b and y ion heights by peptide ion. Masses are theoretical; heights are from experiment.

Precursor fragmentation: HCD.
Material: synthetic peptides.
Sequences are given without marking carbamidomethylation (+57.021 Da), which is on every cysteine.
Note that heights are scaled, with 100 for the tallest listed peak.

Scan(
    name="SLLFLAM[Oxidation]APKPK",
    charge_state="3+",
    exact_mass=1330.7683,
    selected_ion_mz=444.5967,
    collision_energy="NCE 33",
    mz=[1018.575, 871.507, 758.423, 687.386, 593.339, 574.360, 566.333, 540.350, 509.791, 469.313, 461.276, 436.257, 379.715, 372.261, 344.197, 314.207, 270.679, 244.166, 201.123, 147.113],
    intensity=[5, 41, 82, 37, 1, 1, 9, 44, 22, 54, 2, 33, 27, 7, 13, 13, 1, 59, 100, 15],
    annotation=["y9", "y8", "y7", "y6", "b11 2+", "b5", "y10 2+", "y5", "y9 2+", "y4", "b4", "y8 2+", "y7 2+", "y3", "y6 2+", "b3", "y5 2+", "y2", "b2", "y1"]
)

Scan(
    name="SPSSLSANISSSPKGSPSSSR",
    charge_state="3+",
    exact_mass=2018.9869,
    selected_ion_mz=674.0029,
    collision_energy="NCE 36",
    mz=[1548.761, 1461.729, 1390.692, 1276.649, 1163.565, 1076.533, 989.501, 918.458, 902.469, 874.942, 831.426, 805.416, 774.884, 731.368, 695.850, 677.321, 638.828, 620.300, 582.286, 559.272, 538.770, 533.268, 495.254, 472.240, 451.738, 436.215, 403.212, 359.156, 349.183, 272.124, 185.092, 175.119],
    intensity=[4, 3, 15, 15, 100, 44, 36, 41, 92, 24, 21, 15, 88, 33, 32, 59, 22, 13, 26, 3, 3, 34, 10, 3, 23, 3, 2, 11, 3, 24, 58, 12],
    annotation=["y16", "y15", "y14", "y13", "y12", "y11", "y10", "y19 2+", "y9", "y18 2+", "y17 2+", "y8", "y16 2+", "y15 2+", "y14 2+", "y7", "y13 2+", "y6", "y12 2+", "b6", "y11 2+", "y5", "y10 2+", "b5", "y9 2+", "y4", "y8 2+", "b4", "y3", "b3", "b2", "y1"]
)

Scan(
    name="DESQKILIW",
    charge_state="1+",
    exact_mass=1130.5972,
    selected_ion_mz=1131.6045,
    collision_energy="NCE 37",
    mz=[814.430, 701.346, 588.262, 460.167, 332.109, 245.077, 205.097],
    intensity=[19, 66, 12, 16, 24, 100, 4],
    annotation=["b7", "b6", "b5", "b4", "b3", "b2", "y1"]
)

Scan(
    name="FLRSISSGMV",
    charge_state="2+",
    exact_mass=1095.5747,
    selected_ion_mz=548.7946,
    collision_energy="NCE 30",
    mz=[979.503, 848.462, 791.441, 704.409, 617.377, 504.293, 475.260, 424.735, 417.261, 352.708, 306.148, 261.160, 249.127, 118.086],
    intensity=[45, 100, 9, 7, 7, 4, 1, 7, 2, 1, 2, 12, 13, 40],
    annotation=["b9", "b8", "b7", "b6", "b5", "b4", "y9 2+", "b8 2+", "b3", "b6 2+", "y3", "b2", "y2", "y1"]
)